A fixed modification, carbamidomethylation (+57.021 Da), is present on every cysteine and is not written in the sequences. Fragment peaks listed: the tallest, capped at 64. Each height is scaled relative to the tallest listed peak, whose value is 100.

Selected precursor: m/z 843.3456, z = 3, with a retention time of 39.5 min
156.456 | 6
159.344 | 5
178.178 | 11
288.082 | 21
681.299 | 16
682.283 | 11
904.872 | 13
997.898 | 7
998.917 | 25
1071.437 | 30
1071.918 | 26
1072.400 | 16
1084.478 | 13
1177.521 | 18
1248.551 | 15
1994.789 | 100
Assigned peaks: y9 at 1177.521, y10 +A at 1248.551, y15^2 at 904.872, y17 +GE at 1994.789, y17^2 at 997.898, y18^2 +F at 1071.437, b3 +DGD at 288.082
Interpretation: DGDVFGECEAEAASYQQACHQR - highly likely
Modified residues: only the fixed ones
Formula: C102H150N32O40S2
Mass error: +0.8 ppm
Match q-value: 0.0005
Organism: Drosophila melanogaster
Measured neutral mass: 2527.015 Da
Residues the ladder does not order: D1-D3, G6-E7, C8-A12, S14-R22

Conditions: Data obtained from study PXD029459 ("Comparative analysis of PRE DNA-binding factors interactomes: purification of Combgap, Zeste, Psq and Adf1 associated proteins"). Sample origin: Drosophila melanogaster. Experimental condition: strain: S2 cells; material: nuclear extract; extract: immunoprecipitation eluate. The digesting enzyme was trypsin. The mass spectrometer used for acquisition was Orbitrap Fusion Lumos.